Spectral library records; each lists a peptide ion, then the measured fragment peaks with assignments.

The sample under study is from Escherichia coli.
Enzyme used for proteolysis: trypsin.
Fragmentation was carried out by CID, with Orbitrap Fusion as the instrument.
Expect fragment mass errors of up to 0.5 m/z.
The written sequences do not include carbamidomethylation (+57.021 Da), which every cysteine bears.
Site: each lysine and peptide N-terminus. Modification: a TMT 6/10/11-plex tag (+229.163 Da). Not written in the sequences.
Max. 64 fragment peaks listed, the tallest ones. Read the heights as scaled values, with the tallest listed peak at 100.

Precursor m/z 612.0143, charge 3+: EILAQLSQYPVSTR
{328.78, 8}
{363.10, 8} y3
{376.26, 10}
{392.89, 11}
{431.12, 8}
{449.19, 39} b6^2+
{449.84, 20}
{469.62, 5}
{483.99, 12}
{488.32, 10}
{492.62, 17} b7^2+
{493.21, 15}
{502.44, 12}
{517.19, 8}
{525.99, 9} y9^2+
{537.84, 18}
{545.04, 6}
{547.58, 10}
{548.21, 9}
{552.97, 7}
{556.77, 14} b8^2+
{559.21, 57} y5
{560.30, 35}
{568.06, 5}
{580.07, 7}
{581.36, 8}
{584.06, 8}
{585.28, 7}
{586.40, 9}
{587.39, 11}
{589.34, 8}
{590.14, 5}
{594.30, 6}
{595.10, 6}
{597.92, 6}
{600.45, 48}
{603.40, 22}
{606.25, 7}
{638.71, 100} b9^2+
{644.60, 6}
{656.35, 13} b4
{661.32, 6}
{722.39, 46} y6
{723.41, 18} y6 13C
{730.27, 6}
{736.36, 5} b11^2+
{737.00, 7}
{739.88, 12}
{745.69, 7}
{748.37, 6}
{761.01, 7}
{781.69, 5}
{784.38, 22} b5
{785.42, 16}
{793.45, 15}
{838.33, 17}
{839.08, 21}
{850.39, 11} y7
{851.43, 13}
{897.58, 9} b6
{898.52, 7}
{937.47, 14} y8
{938.42, 9} y8 13C
{1201.65, 36}
Confidence: firm, 99%

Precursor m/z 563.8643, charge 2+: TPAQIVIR
{175.13, 7} y1
{176.10, 4}
{188.11, 2}
{230.21, 15}
{259.25, 2}
{271.12, 4} y2-17
{287.16, 11}
{303.21, 12} a1
{314.17, 3}
{331.20, 29} b1
{370.58, 8}
{420.29, 3}
{467.69, 5}
{469.63, 4}
{476.69, 3}
{499.15, 3}
{500.54, 2}
{505.13, 3}
{510.24, 2}
{514.85, 6}
{517.41, 8}
{518.52, 3}
{519.16, 59}
{519.73, 10}
{520.53, 5}
{528.46, 5}
{540.81, 2}
{541.77, 46}
{542.62, 10}
{543.88, 3}
{546.11, 5}
{547.10, 2}
{549.09, 4}
{551.92, 2}
{554.87, 60} p-18^2+
{556.88, 2}
{627.30, 15} b4
{628.41, 3}
{656.72, 3}
{699.42, 2} y6
{716.47, 4}
{740.39, 21} b5
{766.24, 3}
{779.42, 2} y7-17
{780.49, 2}
{795.97, 2}
{796.48, 100} y7
{797.70, 15}
{839.57, 29} b6
{897.55, 13}
{908.43, 3}
{924.53, 3}
{933.53, 9}
{934.55, 3}
{937.41, 3}
{938.33, 8}
{939.21, 2}
{950.52, 2}
{951.40, 3}
{952.51, 26} b7
{968.56, 53}
{969.47, 7}
{970.68, 5}
{980.43, 5}
Confidence: firm, 99%